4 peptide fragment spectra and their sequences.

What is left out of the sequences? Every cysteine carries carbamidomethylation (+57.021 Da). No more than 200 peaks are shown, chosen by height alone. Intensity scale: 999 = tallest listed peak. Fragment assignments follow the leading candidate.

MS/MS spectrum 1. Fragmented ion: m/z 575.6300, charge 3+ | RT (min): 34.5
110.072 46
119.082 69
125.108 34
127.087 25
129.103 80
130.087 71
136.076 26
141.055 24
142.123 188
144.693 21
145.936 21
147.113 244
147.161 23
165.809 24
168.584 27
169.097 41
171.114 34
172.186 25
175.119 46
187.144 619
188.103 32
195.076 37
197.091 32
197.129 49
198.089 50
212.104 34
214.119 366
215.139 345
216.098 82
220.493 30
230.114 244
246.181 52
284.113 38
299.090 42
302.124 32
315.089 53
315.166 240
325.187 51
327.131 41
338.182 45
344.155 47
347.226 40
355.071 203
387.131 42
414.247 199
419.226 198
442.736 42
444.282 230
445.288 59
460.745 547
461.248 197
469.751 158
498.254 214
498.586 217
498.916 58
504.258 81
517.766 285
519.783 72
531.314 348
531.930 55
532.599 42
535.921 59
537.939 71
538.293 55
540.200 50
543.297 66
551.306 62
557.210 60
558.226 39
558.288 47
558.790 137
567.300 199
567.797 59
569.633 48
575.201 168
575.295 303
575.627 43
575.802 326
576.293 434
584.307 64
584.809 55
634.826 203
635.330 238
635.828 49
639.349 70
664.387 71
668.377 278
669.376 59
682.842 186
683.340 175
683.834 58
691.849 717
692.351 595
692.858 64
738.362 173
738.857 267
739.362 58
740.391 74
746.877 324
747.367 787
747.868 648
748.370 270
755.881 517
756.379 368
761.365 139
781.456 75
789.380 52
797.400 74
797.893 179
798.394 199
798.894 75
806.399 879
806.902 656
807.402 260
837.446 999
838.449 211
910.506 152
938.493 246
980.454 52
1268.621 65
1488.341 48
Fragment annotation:
110.07 → H immonium
129.10 → y1-H2O
130.09 → y1-NH3
147.11 → y1
187.14 → a2
188.10 → int NT-CO
197.13 → b2-H2O
198.09 → int NT-H2O
212.10 → int TQ-H2O
215.14 → b2
216.10 → int NT
230.11 → int TQ
246.18 → y2
325.19 → b3-H2O
338.18 → int LHS
344.16 → int TQN
347.23 → y3
444.28 → y4
445.29 → y4 iso1
504.26 → y13 3+
519.78 → y9 2+
531.31 → y5
537.94 → y14 3+
558.29 → b5
569.63 → precursor-H2O 3+
584.31 → y10 2+
584.81 → y10 2+ iso1
634.83 → y11 2+
635.33 → y11 2+ iso1
635.83 → y11 2+ iso2
668.38 → y6
669.38 → y6 iso1
682.84 → y12-H2O 2+
683.34 → y12-H2O 2+ iso1
691.85 → y12 2+
692.35 → y12 2+ iso1
692.86 → y12 2+ iso2
746.88 → y13-H2O 2+
747.37 → y13-NH3 2+
747.87 → y13-NH3 2+ iso1
748.37 → y13-NH3 2+ iso2
755.88 → y13 2+
756.38 → y13 2+ iso1
781.46 → y7
797.40 → y14-H2O 2+
797.89 → y14-NH3 2+
798.39 → y14-NH3 2+ iso1
798.89 → y14-NH3 2+ iso2
806.40 → y14 2+
806.90 → y14 2+ iso1
807.40 → y14 2+ iso2
910.51 → y8
Putative peptide: ITQNTEQELHSPTVK 0.90
Theoretical neutral mass: 1723.8741 Da
Intensity explained: 57%
Protein match: Protein POF1B (POF1B, Q8WVV4)
Order not fixed by the main ion series: none

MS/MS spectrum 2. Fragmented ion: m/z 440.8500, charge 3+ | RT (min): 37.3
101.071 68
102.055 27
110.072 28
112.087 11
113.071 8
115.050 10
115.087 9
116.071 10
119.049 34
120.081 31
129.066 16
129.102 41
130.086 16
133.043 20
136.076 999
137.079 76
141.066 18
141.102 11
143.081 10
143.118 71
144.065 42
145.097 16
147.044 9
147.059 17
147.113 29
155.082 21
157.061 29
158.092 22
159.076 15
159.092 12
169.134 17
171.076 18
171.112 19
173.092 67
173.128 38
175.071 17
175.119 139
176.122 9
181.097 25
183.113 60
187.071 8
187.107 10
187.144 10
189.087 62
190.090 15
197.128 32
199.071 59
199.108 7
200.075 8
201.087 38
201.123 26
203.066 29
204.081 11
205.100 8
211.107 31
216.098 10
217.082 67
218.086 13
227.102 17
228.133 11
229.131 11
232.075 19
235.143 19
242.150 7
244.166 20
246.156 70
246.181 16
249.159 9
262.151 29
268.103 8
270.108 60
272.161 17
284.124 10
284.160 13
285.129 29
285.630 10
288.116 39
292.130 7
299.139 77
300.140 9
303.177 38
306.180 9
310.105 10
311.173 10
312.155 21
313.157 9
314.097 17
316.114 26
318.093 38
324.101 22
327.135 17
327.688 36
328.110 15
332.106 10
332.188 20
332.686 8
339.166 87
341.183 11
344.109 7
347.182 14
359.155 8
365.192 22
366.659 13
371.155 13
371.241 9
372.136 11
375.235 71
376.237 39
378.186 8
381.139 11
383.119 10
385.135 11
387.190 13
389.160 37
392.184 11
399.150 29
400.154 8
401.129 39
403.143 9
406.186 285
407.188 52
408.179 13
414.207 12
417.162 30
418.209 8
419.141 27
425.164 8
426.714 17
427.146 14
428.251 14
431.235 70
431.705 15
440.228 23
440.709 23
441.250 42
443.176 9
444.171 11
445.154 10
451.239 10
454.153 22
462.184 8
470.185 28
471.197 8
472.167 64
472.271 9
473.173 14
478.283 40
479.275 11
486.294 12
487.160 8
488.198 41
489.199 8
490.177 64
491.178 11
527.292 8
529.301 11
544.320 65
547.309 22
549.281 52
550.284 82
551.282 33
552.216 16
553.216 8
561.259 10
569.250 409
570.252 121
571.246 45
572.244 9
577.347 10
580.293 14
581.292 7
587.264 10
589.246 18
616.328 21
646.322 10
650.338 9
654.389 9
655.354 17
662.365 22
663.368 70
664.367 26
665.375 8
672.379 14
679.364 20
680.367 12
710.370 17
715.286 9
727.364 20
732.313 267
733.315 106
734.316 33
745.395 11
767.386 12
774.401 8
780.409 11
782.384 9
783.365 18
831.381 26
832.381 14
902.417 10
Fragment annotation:
102.06 → E immonium
112.09 → R-NH3 immonium
133.04 → C(cam) immonium
136.08 → Y immonium
137.08 → Y immonium iso1
143.12 → int AV-CO
158.09 → y1-NH3
171.11 → int AV
175.12 → y1
176.12 → y1 iso1
204.08 → int CA-CO
229.13 → y2-NH3
232.08 → int CA
246.16 → y2
285.13 → y4 2+
285.63 → y4 2+ iso1
299.14 → int YY-CO
300.14 → int YY-CO iso1
324.10 → int YC
327.14 → int YY
366.66 → y5 2+
389.16 → y3-NH3
406.19 → y3
407.19 → y3 iso1
569.25 → y4
570.25 → y4 iso1
715.29 → y5-NH3
732.31 → y5
733.32 → y5 iso1
734.32 → y5 iso2
831.38 → y6
832.38 → y6 iso1
902.42 → y7
Putative peptide: [Carbamyl]-EDMAVYYCAR 0.99
Theoretical neutral mass: 1319.5275 Da
Intensity explained: 46%
Protein match: Immunoglobulin heavy variable 3-64 (IGHV3-64, A0A075B6Q5)
Order not fixed by the main ion series: E1-M3

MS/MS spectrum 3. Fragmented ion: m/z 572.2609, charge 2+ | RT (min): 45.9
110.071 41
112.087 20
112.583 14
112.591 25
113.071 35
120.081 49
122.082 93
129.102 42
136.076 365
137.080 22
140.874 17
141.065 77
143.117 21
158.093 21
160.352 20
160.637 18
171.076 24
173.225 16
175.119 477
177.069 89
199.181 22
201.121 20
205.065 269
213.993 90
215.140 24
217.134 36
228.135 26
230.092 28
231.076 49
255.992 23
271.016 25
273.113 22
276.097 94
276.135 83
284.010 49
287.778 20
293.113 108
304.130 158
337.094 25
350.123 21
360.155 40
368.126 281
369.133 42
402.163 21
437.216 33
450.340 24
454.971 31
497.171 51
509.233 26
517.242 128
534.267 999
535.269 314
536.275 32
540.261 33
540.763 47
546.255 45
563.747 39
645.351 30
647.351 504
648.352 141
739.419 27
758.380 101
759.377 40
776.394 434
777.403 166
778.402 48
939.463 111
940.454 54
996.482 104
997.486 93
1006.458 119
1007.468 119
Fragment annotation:
112.09 → R-NH3 immonium
120.08 → F immonium
136.08 → Y immonium
137.08 → Y immonium iso1
141.07 → b2-CH4SO
158.09 → y1-NH3
175.12 → y1
177.07 → a2
205.07 → b2
293.11 → int YE
304.13 → b3-CH4SO
360.16 → int PFD
368.13 → b3
437.22 → y3
497.17 → b4
517.24 → y4-NH3
534.27 → y4
535.27 → y4 iso1
536.28 → y4 iso2
540.26 → precursor-CH4SO 2+
546.26 → b5-CH4SO
563.75 → precursor-NH3 2+
647.35 → y5
648.35 → y5 iso1
758.38 → y6-H2O
776.39 → y6
777.40 → y6 iso1
778.40 → y6 iso2
939.46 → y7
996.48 → y8
997.49 → y8 iso1
Putative peptide: M[Oxidation]GYELPFDR 0.99
Theoretical neutral mass: 1142.5066 Da
Intensity explained: 77%
Protein match: Holocytochrome c-type synthase (HCCS, P53701)
Order not fixed by the main ion series: F7-D8

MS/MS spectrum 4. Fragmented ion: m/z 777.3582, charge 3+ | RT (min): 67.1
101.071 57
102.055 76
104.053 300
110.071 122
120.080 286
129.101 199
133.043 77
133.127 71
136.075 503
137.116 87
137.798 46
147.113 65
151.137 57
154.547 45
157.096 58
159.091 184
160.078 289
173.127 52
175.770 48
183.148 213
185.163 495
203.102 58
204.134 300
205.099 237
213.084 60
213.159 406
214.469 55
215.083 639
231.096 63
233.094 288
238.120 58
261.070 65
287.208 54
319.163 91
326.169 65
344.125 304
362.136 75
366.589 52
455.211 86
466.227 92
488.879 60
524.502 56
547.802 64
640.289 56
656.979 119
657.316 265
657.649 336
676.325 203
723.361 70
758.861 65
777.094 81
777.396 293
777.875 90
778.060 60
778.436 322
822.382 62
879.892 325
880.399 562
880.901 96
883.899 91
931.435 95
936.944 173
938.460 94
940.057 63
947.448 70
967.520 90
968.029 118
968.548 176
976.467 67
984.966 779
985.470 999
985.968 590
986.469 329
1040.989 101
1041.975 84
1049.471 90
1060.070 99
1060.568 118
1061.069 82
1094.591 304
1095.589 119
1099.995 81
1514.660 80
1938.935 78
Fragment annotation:
101.07 → Q immonium
102.06 → E immonium
104.05 → M immonium
120.08 → F immonium
129.10 → y1-H2O
133.04 → C(cam) immonium
136.08 → Y immonium
147.11 → y1
203.10 → int TE-CO
204.13 → y2
205.10 → a2
213.08 → int TE-H2O
215.08 → b2-H2O
231.10 → int TE
233.09 → b2
319.16 → y3
326.17 → int PID
344.13 → b3-H2O
362.14 → b3
455.21 → int EPID
466.23 → y4
656.98 → y16 3+
657.32 → y16 3+ iso1
657.65 → y16 3+ iso2
676.33 → y11 2+
723.36 → y6
822.38 → y13 2+
879.89 → y14 2+
880.40 → y14 2+ iso1
880.90 → y14 2+ iso2
976.47 → y16-NH3 2+
984.97 → y16 2+
985.47 → y16 2+ iso1
985.97 → y16 2+ iso2
986.47 → y16 2+ iso3
1040.99 → y17-NH3 2+
1049.47 → y17 2+
1100.00 → y18 2+
Putative peptide: MTEPIDEYCVQQLKEFDGK 0.99
Theoretical neutral mass: 2329.0606 Da
Intensity explained: 62%
Order not fixed by the main ion series: P4-I5, E7-Y8, C9-L13, K14-E15

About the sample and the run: The sample under study is from Homo sapiens. The peptide ions were fragmented by HCD.